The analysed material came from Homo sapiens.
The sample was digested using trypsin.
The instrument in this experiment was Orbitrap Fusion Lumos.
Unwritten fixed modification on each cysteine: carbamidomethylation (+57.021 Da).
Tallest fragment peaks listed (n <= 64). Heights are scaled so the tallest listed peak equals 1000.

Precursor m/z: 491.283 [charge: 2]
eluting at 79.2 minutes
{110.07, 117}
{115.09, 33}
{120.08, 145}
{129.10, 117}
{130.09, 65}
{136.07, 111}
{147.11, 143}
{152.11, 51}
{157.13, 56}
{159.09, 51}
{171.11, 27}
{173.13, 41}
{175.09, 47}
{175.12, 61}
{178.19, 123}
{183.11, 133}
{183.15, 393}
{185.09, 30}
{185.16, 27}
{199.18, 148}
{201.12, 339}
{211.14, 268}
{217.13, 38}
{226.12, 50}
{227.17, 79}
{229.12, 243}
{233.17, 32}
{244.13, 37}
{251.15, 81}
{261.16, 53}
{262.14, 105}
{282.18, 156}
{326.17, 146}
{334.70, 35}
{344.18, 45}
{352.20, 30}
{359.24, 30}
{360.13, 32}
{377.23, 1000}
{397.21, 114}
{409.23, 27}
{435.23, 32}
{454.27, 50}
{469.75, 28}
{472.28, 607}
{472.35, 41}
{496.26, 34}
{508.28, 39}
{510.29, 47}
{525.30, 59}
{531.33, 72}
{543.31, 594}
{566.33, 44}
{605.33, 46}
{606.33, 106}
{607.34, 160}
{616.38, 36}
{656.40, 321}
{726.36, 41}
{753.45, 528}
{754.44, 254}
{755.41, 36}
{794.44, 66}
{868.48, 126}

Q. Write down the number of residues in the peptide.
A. 9 residues.

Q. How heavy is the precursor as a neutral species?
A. Take the m/z, subtract 1.00728, multiply what remains by 2, and you get 980.551 Da.

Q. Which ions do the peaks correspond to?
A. y1 +K at 147.11; y2 +D at 262.14; y4 +PL at 472.28; y5 +A at 543.31; y6 +L at 656.40; y7 +P at 753.45; y7 2+ at 377.23; y8 +D at 868.48; b2 +ID at 229.12; b3 +P at 326.17; b5 +LA at 510.29; b6 +P at 607.34; y1-H2O at 129.10; y1-NH3 at 130.09; y2-H2O at 244.13; y4-H2O at 454.27; y5-H2O at 525.30; a2 at 201.12; internal PL-CO at 183.15; internal PL at 211.14; internal PLA at 282.18; internal DPLA at 397.21

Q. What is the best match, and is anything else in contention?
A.
1. IDPLAPLDK [99%]

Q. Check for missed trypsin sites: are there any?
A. No site was missed.

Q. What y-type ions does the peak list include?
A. y1, y2, y4, y5, y6, y7 and y8.